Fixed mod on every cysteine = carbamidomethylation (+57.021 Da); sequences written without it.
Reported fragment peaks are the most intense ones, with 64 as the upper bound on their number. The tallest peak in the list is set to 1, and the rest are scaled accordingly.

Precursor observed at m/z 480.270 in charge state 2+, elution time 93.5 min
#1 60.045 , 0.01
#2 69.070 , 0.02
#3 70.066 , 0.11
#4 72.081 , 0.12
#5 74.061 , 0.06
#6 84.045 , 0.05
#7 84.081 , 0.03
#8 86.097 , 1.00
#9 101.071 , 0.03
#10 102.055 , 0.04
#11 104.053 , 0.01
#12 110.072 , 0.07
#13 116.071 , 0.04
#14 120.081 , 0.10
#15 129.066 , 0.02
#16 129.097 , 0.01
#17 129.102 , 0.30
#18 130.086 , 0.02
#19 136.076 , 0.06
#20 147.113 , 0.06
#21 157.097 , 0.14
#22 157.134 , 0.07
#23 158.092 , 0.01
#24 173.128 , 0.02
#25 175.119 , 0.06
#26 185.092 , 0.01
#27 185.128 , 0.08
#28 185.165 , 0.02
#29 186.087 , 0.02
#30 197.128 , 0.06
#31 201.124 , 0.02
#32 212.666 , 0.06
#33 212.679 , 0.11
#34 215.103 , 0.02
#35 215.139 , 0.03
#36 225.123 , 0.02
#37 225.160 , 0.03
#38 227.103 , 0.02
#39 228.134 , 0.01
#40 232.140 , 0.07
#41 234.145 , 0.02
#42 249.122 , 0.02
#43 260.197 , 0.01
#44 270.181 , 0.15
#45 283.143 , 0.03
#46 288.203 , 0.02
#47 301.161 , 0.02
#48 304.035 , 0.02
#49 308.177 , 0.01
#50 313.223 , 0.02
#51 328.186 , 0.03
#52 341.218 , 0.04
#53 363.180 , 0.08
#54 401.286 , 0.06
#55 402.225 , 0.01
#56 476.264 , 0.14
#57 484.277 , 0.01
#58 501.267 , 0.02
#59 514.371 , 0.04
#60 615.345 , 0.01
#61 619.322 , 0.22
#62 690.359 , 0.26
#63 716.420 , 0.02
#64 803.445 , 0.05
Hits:
1. GVIAE[Methyl]LMGR	fairly confident
Modifications: methylation on E5
Elemental formula: C41H74N12O12S
Share of listed intensity explained: 67%
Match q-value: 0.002
Observed mass: 958.525 Da
Order not fixed by the main ion series: G1-V2
Fragment matches: imm V 72.081, imm L/I 86.097, imm M 104.053, a2 129.102, b2 157.097, int(IA-CO) 157.134, y1-NH3 158.092, y1 175.119, int(IA) 185.128, int(AE[Methyl]) 215.103, y2 232.140, b3 270.181, y5-H2O 2+ 301.161, a4 313.223, int(IAE[Methyl]) 328.186, b4 341.218, y3 363.180, y7 2+ 402.225, y4 476.264, b5 484.277, y5 619.322, y6 690.359, y7 803.445

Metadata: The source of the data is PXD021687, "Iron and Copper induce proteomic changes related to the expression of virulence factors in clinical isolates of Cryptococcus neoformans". The origin of the sample is Cryptococcus neoformans VNI. Recorded for this sample: strain: clinical isolate 2807 (VNI); material: cytoplasmic protein extract of yeast cells; medium: minimal medium. The protease here was trypsin. Instrument = Q Exactive HF.